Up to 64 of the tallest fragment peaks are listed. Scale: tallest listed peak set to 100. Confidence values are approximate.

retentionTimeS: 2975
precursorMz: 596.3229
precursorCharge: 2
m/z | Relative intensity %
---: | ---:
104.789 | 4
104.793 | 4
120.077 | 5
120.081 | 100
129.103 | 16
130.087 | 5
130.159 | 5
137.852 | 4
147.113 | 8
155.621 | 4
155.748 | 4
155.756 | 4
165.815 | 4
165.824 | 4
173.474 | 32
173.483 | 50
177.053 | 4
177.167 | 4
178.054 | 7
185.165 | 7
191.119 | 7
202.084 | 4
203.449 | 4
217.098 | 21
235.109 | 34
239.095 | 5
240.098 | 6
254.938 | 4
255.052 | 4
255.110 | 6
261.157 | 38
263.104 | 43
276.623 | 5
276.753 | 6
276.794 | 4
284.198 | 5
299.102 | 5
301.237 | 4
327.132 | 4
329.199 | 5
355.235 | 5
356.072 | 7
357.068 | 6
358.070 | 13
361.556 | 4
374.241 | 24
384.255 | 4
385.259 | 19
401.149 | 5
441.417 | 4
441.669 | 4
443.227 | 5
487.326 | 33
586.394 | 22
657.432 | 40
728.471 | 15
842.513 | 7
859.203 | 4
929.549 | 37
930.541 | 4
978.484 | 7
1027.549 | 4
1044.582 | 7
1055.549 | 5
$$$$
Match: FDSNAAVLLNK
Assignment confidence: near certain, 99%
PTMs: none
Chemical formula: C53H86N14O17
Monoisotopic mass: 1190.6295 Da
Matched intensity: 58%
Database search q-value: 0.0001
Identified fragments:
| m/z | ion |
|---|---|
| 120.081 | imm(F) |
| 129.103 | y1-H2O+ |
| 130.087 | y1-NH3+ |
| 147.113 | y1+ |
| 202.084 | int SN |
| 235.109 | a2+ |
| 261.157 | y2+ |
| 263.104 | b2+ |
| 284.198 | int AVL |
| 355.235 | int AAVL |
| 374.241 | y3+ |
| 487.326 | y4+ |
| 586.394 | y5+ |
| 657.432 | y6+ |
| 728.471 | y7+ |
| 842.513 | y8+ |
| 929.549 | y9+ |
| 1027.549 | y10-NH3+ |
| 1044.582 | y10+ |

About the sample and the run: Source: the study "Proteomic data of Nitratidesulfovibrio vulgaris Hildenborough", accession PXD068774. The sample is from Nitratidesulfovibrio vulgaris str. Hildenborough. The sample: strain: Hildenborough DSM 644; material: whole cell pellet; treatment: no sulfamethoxazole; dose: 0 µM; medium: hydrogen, acetate, sulfate; time: day 31, late stationary phase; extract: tryptic digest of crude extract. The sample was digested using trypsin. Recorded with HCD fragmentation (instrument: Orbitrap Fusion).